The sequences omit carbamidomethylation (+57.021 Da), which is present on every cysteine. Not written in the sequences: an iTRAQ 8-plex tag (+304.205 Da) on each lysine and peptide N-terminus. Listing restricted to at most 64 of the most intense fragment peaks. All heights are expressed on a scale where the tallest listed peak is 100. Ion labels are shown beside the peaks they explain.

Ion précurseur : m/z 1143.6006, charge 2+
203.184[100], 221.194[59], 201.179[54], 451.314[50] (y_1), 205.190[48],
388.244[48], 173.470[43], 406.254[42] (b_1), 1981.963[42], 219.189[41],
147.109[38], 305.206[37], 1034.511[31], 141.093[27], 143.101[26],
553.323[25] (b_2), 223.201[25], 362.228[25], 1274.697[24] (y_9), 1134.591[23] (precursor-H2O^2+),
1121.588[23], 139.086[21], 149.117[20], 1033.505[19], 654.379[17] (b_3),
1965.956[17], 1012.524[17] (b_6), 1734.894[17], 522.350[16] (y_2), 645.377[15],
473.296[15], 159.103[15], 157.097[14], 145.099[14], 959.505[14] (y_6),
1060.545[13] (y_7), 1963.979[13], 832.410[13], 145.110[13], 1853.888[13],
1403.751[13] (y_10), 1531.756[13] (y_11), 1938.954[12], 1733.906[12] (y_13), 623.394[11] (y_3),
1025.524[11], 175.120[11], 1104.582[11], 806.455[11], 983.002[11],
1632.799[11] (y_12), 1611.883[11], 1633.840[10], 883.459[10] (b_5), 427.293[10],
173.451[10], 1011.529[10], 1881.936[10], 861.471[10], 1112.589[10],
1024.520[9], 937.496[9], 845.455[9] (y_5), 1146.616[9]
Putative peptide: TFTTQETITNAETAK and a sodium ion in place of a proton (+21.982 Da), position not fixed by the fragments (90%)
Neutral mass: 2285.187 Da

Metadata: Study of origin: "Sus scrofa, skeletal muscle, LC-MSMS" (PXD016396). The sample material stems from Sus scrofa domesticus. Sample conditions: run type: fraction series; strain: Duroc x Landrace x Large White crossbred; material: longissimus dorsi skeletal muscle; multiplexed diets: control (1.31% lysine), lysine deficiency (0.83% lysine), lysine rescue, pooled reference; fraction: 10. The sample was digested using trypsin. Fragment spectra were generated by HCD and measured on Orbitrap Fusion.